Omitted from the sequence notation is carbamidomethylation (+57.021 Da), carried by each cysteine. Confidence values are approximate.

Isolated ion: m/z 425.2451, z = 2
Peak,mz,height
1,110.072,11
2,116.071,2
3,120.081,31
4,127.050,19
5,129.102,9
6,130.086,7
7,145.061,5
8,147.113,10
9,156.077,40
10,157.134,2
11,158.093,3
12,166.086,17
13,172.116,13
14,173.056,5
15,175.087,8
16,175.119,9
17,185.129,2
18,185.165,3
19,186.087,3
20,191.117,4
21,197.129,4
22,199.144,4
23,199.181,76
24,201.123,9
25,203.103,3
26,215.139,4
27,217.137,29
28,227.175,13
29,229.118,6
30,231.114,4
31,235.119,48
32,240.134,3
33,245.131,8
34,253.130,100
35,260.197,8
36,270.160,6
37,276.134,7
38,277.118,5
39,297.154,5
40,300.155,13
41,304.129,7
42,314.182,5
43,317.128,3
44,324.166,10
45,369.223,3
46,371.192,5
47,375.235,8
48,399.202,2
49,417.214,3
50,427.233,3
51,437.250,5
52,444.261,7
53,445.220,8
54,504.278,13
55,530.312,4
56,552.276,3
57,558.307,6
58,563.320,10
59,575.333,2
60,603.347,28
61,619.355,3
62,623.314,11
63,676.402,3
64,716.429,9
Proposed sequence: LIADIAPH
Estimated confidence: 99%
Modifications: none | Calculated mass: 848.4756 Da | Bond coverage: 6 of 7 | Measured neutral mass: 848.476 Da | Specificity: one end was not made by the enzyme
Interpreted peaks: 156.077 is y(1); 253.130 is y(2); 324.166 is y(3); 437.250 is y(4); 552.276 is y(5); 623.314 is y(6); 227.175 is b(2); 235.119 is y(2)-H2O; 676.402 is b(7)-H2O; 199.181 is a(2); 300.155 is internal IAD; 371.192 is internal ADIA; 110.072 is Imm-H

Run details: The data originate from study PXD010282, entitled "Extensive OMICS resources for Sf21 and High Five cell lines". The study's record names Spodoptera frugiperda and Trichoplusia ni. Conditions of this sample: strain: Sf21; material: cells; extract: tryptic peptides, high pH reversed-phase prefractionated; method: MaxQuant Andromeda peak list, HCD FTMS. Digestion of the proteins employed trypsin. Processing: isotope clusters collapsed and converted to charge 1; other peaks left as measured.